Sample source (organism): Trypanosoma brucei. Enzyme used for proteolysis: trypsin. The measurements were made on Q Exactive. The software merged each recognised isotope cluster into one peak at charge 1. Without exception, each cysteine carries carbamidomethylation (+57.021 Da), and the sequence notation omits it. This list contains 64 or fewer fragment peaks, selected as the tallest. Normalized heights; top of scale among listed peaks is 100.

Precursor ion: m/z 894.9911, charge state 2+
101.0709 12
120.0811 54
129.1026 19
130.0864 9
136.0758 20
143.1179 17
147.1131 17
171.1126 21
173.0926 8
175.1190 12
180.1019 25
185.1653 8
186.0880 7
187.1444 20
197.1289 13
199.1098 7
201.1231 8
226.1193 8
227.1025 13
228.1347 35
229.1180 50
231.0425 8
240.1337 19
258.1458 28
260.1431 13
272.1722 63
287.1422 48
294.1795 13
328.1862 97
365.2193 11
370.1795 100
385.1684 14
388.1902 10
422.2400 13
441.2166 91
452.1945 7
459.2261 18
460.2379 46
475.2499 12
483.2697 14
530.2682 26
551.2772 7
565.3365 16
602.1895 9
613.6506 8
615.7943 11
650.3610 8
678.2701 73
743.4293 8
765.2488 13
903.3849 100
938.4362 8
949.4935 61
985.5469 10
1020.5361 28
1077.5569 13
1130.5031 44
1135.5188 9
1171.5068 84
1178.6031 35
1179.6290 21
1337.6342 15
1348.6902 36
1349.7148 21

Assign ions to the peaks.
b(3): 328.1862
Imm-F: 120.0811
b(2): 229.1180
y(10): 1178.6031
y(8): 1020.5361
y(2)-NH3: 258.1458
y(1)-H2O: 129.1026
y(1): 147.1131
y(3): 422.2400
y(9): 1077.5569
Imm-Q: 101.0709
y(1)-NH3: 130.0864
a(2): 201.1231
y(4): 551.2772

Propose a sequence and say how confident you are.
  LDVIGLTGQEIVEFQK (99%)

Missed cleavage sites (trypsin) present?
It has none.

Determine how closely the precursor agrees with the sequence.
From the calculated m/z, 894.9907, an error of +0.4 ppm follows.